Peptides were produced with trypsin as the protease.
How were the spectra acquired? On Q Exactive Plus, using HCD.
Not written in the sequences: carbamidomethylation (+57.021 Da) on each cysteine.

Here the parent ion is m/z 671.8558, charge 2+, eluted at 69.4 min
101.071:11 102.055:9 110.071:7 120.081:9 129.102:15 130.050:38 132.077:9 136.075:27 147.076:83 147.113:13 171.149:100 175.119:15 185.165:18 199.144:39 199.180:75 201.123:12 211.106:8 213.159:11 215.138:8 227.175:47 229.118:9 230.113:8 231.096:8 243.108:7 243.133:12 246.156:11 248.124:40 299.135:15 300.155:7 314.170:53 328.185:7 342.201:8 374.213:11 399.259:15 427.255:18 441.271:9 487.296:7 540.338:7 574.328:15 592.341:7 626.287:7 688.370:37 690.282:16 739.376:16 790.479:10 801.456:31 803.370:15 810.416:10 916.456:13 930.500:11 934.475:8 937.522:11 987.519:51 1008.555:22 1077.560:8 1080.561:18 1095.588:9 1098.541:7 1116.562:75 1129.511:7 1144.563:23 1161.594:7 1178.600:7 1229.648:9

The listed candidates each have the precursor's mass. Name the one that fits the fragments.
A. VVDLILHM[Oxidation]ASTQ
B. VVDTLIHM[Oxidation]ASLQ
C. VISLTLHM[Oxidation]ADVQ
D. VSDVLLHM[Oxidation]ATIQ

Option A. Number of matched b and y ions: 14 for A, 4 for B, 2 for C and 1 for D.

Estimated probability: 0.99
Identified fragments: immonium Q at 101.071, immonium H at 110.071, y1-NH3 at 130.050, y1 at 147.076, a2 at 171.149, b2 at 199.144, internal LI-CO at 199.180, internal DL-CO at 201.123, internal LI at 227.175, internal DL at 229.118, y2-H2O at 230.113, y2-NH3 at 231.096, y2 at 248.124, b3 at 314.170, internal VDL at 328.185, internal DLI at 342.201, a4 at 399.259, b4 at 427.255, internal VDLI at 441.271, b5 at 540.338, y6-CH4SO at 626.287, y6 at 690.282, y7-CH4SO at 739.376, b7 at 790.479, y7 at 803.370, y8 at 916.456, b8 at 937.522, b9 at 1008.555, y10-CH4SO at 1080.561, b10 at 1095.588, y10 at 1144.563